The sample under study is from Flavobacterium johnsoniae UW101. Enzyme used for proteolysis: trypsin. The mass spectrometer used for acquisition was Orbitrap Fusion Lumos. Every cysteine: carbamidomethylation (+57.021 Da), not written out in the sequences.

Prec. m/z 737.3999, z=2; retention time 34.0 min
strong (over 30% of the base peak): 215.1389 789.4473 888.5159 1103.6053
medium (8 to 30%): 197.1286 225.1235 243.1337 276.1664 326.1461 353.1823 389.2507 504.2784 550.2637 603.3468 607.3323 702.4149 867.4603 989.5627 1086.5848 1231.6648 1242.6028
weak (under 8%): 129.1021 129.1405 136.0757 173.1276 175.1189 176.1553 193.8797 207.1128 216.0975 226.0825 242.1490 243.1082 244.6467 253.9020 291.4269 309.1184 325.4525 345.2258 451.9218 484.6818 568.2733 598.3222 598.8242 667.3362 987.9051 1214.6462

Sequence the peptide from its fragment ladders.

Neutral mass 1472.785 Da (precursor m/z 737.3999, 2+).

Beginning at water plus a proton (19.018), read the y ions from the C-terminus:
y1 175.1189: +156.1011 = R
y2 276.1664: +101.0475 = T
y3 389.2507: +113.0843 = L/I
y4 504.2784: +115.0277 = D
y5 603.3468: +99.0684 = V
y6 702.4149: +99.0681 = V
y7 789.4473: +87.0324 = S
y8 888.5159: +99.0686 = V
y9 989.5627: +101.0468 = T
y10 1103.6053: +114.0426 = N
y11 1231.6648: +128.0595 = Q
The whole peptide (MH+) lies 242.13 above the last y ion, matching a gap that fits E + L/I, or K + N (order open)

The steps fix {242.13}QNTVSVVDLTR, where a mass stands for residues that they leave open. L stands for leucine or isoleucine, which have the same mass.

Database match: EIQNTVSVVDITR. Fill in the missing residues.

242.13 = EI (calculated 242.127)
Peptide mass: 1472.783 Da (calculated).

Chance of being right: 0.99
Peak identities: 175.1189 (y1), 276.1664 (y2), 389.2507 (y3), 504.2784 (y4), 603.3468 (y5), 702.4149 (y6), 789.4473 (y7), 888.5159 (y8), 989.5627 (y9), 1103.6053 (y10), 1231.6648 (y11), 243.1337 (b2), 1086.5848 (y10-NH3), 1214.6462 (y11-NH3), 607.3323 (y11-H2O++), 225.1235 (b2-H2O), 353.1823 (b3-H2O), 568.2733 (b5-H2O), 667.3362 (b6-H2O), 215.1389 (a2), 216.0975 (int NT), 242.1490 (int IQ), 243.1082 (int QN)